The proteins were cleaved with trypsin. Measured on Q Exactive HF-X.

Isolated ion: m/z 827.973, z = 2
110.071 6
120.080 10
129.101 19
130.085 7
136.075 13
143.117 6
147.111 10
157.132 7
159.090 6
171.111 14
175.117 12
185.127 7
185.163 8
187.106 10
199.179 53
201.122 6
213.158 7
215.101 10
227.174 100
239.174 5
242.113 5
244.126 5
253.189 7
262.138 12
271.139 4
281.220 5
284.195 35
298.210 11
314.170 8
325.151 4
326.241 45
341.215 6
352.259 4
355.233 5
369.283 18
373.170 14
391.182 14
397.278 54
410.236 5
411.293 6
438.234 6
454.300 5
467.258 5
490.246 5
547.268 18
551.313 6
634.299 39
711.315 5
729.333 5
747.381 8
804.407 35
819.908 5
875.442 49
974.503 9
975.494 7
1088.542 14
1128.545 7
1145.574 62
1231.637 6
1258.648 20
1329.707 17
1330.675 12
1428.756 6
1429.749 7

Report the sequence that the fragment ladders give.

From precursor m/z 827.973 and charge 2+, the neutral mass comes to 1653.931 Da.

With water plus a proton (19.018) as the starting point, the y ladder from the C-terminus reads:
y1 147.111: +128.093 = K
y2 262.138: +115.027 = D
y3 391.182: +129.044 = E
y4 490.246: +99.064 = V
y5 547.268: +57.022 = G
y6 634.299: +87.031 = S
y7 747.381: +113.082 = L/I
y8 804.407: +57.026 = G
y9 875.442: +71.035 = A
y10 974.503: +99.061 = V
y11 1088.542: +114.039 = N
y12 1145.574: +57.032 = G
y13 1258.648: +113.074 = L/I
y15 1428.756: +170.108 = a gap that could be A + V, or G + L/I
The whole peptide (MH+) lies 226.18 above the last y ion, matching a mass that would fit L/I + L/I

The b series is read from the N-terminus and starts from a proton (1.007):
b2 227.174: +226.167 = a mass that would fit L/I + L/I
b3 326.241: +99.067 = V
b4 397.278: +71.037 = A

Combined: <226.167>VALGNVAGLSGVEDK. These steps give only the mass of each gap. L stands for leucine or isoleucine, which have the same mass.

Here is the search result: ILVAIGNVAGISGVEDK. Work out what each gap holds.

IL weighs 226.168, for the gap of 226.167.
Calculated mass 1653.930 Da; observed 1653.931 Da.

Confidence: 0.99
Labelled peaks:
- 129.101: y1-H2O
- 130.085: y1-NH3
- 143.117: VA-CO internal
- 147.111: y1
- 157.132: AI-CO internal
- 171.111: VA internal
- 185.127: AI internal
- 185.163: LV-CO internal
- 199.179: a2
- 201.122: IS internal
- 213.158: LV internal
- 227.174: b2
- 244.126: y2-H2O
- 262.138: y2
- 271.139: GNV internal
- 284.195: LVA internal
- 326.241: b3
- 341.215: VAIG internal
- 369.283: a4
- 373.170: y3-H2O
- 391.182: y3
- 397.278: b4
- 490.246: y4
- 547.268: y5
- 634.299: y6
- 747.381: y7
- 804.407: y8
- 875.442: y9
- 974.503: y10
- 1088.542: y11
- 1128.545: y12-NH3
- 1145.574: y12
- 1258.648: y13
- 1329.707: y14
- 1428.756: y15
- 1429.749: y15 M+1